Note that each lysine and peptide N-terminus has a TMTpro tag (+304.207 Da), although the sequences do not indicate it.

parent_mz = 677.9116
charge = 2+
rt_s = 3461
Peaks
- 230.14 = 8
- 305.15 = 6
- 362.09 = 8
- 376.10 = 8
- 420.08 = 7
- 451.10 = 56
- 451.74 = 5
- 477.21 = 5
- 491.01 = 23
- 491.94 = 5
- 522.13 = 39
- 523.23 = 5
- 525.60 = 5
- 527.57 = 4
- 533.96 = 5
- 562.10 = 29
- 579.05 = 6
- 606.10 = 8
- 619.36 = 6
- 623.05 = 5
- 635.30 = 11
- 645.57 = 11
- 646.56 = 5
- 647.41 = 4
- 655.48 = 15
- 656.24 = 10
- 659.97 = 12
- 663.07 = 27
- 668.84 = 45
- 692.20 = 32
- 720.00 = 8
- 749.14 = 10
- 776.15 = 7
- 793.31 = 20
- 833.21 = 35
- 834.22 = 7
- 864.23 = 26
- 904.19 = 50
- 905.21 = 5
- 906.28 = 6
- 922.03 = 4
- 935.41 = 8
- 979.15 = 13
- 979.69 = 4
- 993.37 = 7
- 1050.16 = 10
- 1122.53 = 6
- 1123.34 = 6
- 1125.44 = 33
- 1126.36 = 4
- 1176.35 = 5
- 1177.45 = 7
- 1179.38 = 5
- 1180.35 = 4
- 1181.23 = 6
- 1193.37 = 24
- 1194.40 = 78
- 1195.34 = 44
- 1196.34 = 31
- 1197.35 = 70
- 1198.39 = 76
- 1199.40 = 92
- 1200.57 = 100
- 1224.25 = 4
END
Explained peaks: 451.10 y1; 904.19 b7; 668.84 prec-H2O^2+; 522.13 y2; 833.21 b6; 692.20 y4; 562.10 b3; 663.07 b4; 864.23 y6; 491.01 b2; 793.31 y5; 635.30 y3; 362.09 b1; 720.00 b5; 776.15 y5-NH3; 834.22 b6 isotope; 993.37 y7; 491.94 b2 isotope; 905.21 b7 isotope; 523.23 y2 isotope
Rank 1: GEATGLAK
Assignment confidence: 0.99
Modifications: only the fixed ones
Molecular formula: C47[13C]14H105N11[15N]4O18
Intensity explained: 36%
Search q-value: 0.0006

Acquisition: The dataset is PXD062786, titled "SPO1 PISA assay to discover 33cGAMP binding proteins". Sample: Bacillus phage SPO1. Experimental condition: material: phage-infected cell lysate; extract: soluble protein after heat treatment (PISA); multiplexed conditions: buffer control, 3′3′-cGAMP 200 µM, 3′3′-cGG 200 µM; heat gradient 48–58 °C. Proteins were subjected to digestion with trypsin. Which instrument and fragmentation? Orbitrap Eclipse and CID. MS2 resolution: low (0.5 m/z tolerance).